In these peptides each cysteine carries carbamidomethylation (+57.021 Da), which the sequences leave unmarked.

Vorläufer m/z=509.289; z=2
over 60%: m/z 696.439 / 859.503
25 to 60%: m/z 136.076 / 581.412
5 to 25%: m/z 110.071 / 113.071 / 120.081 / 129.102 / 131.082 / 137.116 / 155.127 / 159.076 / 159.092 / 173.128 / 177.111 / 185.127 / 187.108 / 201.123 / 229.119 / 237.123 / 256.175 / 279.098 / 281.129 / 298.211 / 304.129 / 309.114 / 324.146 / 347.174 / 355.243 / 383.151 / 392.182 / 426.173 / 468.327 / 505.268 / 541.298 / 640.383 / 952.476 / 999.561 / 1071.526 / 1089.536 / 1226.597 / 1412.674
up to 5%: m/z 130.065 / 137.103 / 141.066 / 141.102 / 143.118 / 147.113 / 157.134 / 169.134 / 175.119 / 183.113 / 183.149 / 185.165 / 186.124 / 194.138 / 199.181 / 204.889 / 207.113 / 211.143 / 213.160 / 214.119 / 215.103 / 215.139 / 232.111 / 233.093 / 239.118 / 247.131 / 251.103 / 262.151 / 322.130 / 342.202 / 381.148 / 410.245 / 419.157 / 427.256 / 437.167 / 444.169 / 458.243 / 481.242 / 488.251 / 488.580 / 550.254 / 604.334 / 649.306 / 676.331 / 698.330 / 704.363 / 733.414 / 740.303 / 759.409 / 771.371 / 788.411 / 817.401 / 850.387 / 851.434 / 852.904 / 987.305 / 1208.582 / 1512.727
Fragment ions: {"y1": 155.127, "y2": 256.175, "y3": 355.243, "y4": 468.327, "y5": 581.412, "y6": 696.439, "y7": 859.503, "b2": 159.076, "b4": 437.167, "b5": 550.254, "y1-H2O": 137.116, "b2-H2O": 141.066, "b3-H2O": 304.129, "b4-H2O": 419.157, "a2": 131.082, "internal VT-CO": 173.128, "internal VT-H2O": 183.113, "internal LV-CO": 185.165, "internal VT": 201.123, "internal LV": 213.160, "internal DI": 229.119, "internal YD-CO": 251.103, "internal YD": 279.098, "internal DIL": 342.202, "internal YDI": 392.182, "internal YDIL": 505.268, "imm. Y": 136.076}
Call: GTYDILVTK(+8)
Reliability: almost certain, 99%
Theoretical neutral mass: 1016.5634 Da
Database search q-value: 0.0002
Species: Homo sapiens
Neutral mass: 1016.563 Da
Order not fixed by the main ion series: G1-T2

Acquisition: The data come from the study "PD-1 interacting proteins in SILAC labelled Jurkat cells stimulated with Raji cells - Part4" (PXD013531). The sample is from Homo sapiens. Jurkat-PD-1-OST cells mixed with SILAC heavy (Lys8/Arg10) Raji cells plus SEE, lysed in n-dodecyl-β-maltoside, Strep-Tactin affinity purification, trypsin digestion; Orbitrap Fusion Lumos HCD data-dependent acquisition. The sample: strain: Jurkat T cells with heavy-labelled Raji B cells; material: PD-1-OST affinity-purified complexes from cell lysate; extract: Strep-Tactin affinity purification. Protease: trypsin. The instrument in this experiment was Orbitrap Fusion Lumos. Fragments with a clear isotope pattern were recalculated as singly charged ions.